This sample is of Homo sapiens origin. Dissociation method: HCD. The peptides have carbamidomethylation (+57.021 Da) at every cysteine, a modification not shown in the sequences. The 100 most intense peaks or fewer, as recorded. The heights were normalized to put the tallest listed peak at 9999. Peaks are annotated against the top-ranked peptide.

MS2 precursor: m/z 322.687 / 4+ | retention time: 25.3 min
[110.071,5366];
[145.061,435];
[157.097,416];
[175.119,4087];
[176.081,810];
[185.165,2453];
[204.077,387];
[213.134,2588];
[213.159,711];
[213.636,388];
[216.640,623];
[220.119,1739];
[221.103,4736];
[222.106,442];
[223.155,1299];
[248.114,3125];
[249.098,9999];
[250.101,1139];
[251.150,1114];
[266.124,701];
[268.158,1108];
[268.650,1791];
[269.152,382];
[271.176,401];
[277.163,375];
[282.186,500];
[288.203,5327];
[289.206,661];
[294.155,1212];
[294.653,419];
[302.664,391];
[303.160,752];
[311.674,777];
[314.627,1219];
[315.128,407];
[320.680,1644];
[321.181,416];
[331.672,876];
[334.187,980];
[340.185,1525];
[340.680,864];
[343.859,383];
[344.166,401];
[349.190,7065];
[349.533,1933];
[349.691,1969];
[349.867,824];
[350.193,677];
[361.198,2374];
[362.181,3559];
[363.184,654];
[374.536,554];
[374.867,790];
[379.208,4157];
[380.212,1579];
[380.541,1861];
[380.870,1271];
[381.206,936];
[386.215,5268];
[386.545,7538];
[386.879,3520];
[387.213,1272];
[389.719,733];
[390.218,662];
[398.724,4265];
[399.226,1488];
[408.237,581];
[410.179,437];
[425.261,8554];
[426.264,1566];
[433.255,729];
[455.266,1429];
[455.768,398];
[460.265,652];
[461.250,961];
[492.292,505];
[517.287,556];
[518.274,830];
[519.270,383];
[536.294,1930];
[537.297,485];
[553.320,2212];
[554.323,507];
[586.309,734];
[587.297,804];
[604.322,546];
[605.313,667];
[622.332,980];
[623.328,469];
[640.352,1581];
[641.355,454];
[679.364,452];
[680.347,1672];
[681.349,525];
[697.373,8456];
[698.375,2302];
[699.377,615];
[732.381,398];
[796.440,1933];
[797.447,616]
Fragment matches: 175.119: y1 +R, 288.203: y2 +I, 425.261: y3 +H, 213.134: y3 2+, 553.320: y4 +Q, 277.163: y4 2+, 640.352: y5 +S, 320.680: y5 2+, 697.373: y6 +G, 349.190: y6 2+, 796.440: y7 +V, 398.724: y7 2+, 455.266: y8 2+ +I, 349.533: y9 3+ +H, 379.208: b3 +LQH, 492.292: b4 +I, 271.176: y2-NH3, 408.237: y3-NH3, 536.294: y4-NH3, 268.650: y4-NH3 2+, 623.328: y5-NH3, 311.674: y5-H2O 2+, 679.364: y6-H2O, 680.347: y6-NH3, 340.185: y6-H2O 2+, 340.680: y6-NH3 2+, 389.719: y7-H2O 2+, 361.198: b3-H2O, 362.181: b3-NH3, 145.061: internal GS, 157.097: internal VG, 185.165: internal IV-CO, 213.159: internal IV, 223.155: internal HI-CO, 251.150: internal HI, 266.124: internal QH, 410.179: internal GSQH, 110.071: imm. H, 213.636: y3 2+ isotope, 269.152: y4-NH3 2+ isotope, 289.206: y2 isotope, 321.181: y5 2+ isotope, 349.691: y6 2+ isotope, 349.867: y9 3+ isotope, 350.193: y6 2+ 2nd isotope, 363.184: b3-NH3 isotope, 380.212: b3 isotope, 390.218: y7-H2O 2+ isotope, 399.226: y7 2+ isotope, 426.264: y3 isotope, 455.768: y8 2+ isotope, 537.297: y4-NH3 isotope, 554.323: y4 isotope, 641.355: y5 isotope, 681.349: y6-NH3 isotope, 698.375: y6 isotope, 699.377: y6 2nd isotope, 797.447: y7 isotope
Plausible peptides:
1) LQHIVGSQHIR 99%
PTMs: none; Share of listed intensity explained: 62%; Protein match: Tumor necrosis factor ligand superfamily member 11 (TNFSF11, O14788); Location: 131-141; Observed mass: 1286.719 Da